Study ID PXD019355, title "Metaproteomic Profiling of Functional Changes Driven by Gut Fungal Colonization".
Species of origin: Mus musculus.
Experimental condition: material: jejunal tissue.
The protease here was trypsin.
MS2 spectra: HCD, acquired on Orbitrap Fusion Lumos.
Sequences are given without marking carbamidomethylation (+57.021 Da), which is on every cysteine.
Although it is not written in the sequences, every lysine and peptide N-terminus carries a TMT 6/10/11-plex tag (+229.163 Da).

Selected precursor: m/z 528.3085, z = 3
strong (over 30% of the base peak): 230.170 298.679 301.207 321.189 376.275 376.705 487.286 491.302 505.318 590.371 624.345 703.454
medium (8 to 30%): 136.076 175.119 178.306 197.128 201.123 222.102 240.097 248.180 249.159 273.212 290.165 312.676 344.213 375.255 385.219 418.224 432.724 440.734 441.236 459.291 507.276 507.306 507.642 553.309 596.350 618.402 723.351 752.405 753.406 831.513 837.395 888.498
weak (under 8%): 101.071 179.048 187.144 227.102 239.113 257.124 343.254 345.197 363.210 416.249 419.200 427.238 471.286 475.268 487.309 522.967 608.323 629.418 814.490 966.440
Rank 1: AWHQQLVDK [confident]
Modified residues: only the fixed ones
Precursor mass error: +0.2 ppm
Share of listed intensity explained: 53%
Species: Mus musculus
Precursor neutral mass: 1581.904 Da
Order not fixed by the main ion series: none
Annotated peaks: Imm-Q = 101.071, cleaved tag = 230.170, int QQ = 257.124, a1 = 273.212, b1 = 301.207, b3(2+) = 312.676, y1 = 376.275, b4(2+) = 376.705, b5(2+) = 440.734, a2 = 459.291, y6-18(2+) = 471.286, b2 = 487.286, y2 = 491.302, y3 = 590.371, a3 = 596.350, b3 = 624.345, y4 = 703.454, b4 = 752.405, y5-17 = 814.490, y5 = 831.513